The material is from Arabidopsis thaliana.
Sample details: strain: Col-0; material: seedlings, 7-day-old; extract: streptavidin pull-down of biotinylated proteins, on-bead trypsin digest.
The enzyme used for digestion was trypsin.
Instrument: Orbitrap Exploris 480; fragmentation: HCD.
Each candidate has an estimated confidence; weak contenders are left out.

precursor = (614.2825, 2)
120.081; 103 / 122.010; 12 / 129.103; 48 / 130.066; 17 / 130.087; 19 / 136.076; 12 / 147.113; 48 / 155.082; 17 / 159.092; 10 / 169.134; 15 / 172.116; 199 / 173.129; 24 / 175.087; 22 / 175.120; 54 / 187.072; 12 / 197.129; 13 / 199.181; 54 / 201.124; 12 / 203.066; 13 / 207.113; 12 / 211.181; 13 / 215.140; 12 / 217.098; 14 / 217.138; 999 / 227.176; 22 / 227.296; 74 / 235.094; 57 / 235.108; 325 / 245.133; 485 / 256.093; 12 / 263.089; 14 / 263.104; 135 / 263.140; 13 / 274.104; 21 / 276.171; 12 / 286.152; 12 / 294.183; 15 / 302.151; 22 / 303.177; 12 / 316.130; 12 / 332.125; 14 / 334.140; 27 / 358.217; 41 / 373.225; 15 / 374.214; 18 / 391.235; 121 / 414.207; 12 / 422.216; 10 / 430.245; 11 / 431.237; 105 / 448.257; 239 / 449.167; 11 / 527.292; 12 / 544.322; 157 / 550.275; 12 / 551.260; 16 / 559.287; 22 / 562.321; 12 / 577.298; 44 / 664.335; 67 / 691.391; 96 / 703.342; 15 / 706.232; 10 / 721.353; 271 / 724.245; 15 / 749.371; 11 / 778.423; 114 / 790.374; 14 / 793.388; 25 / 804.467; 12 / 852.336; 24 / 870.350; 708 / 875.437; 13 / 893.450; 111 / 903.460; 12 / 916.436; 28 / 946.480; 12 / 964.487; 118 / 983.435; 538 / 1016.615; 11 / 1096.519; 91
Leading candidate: MLIC(+45.99)GSEGPFK
Certainty: almost certain
Mods: methylthio (MMTS) blocking on C4
Calculated mass: 1226.5498 Da
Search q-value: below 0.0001
Explained peaks:
immonium F 120.081
y1-H2O 129.103
y1-NH3 130.087
y1 147.113
internal GP 155.082
internal EG 187.072
internal LI-CO 199.181
a2 217.138
internal LI 227.176
internal IC(+45.99)-CO 235.094
b2 245.133
internal GSE-H2O 256.093
internal IC(+45.99) 263.089
internal GSE 274.104
y2-H2O 276.171
y2 294.183
internal GPF 302.151
b3 358.217
y3-H2O 373.225
y3 391.235
y4-H2O 430.245
y4 448.257
y5-H2O 559.287
y5 577.298
y6 664.335
y7-H2O 703.342
y7 721.353
y8-H2O 852.336
y8 870.350
y9 983.435
y10 1096.519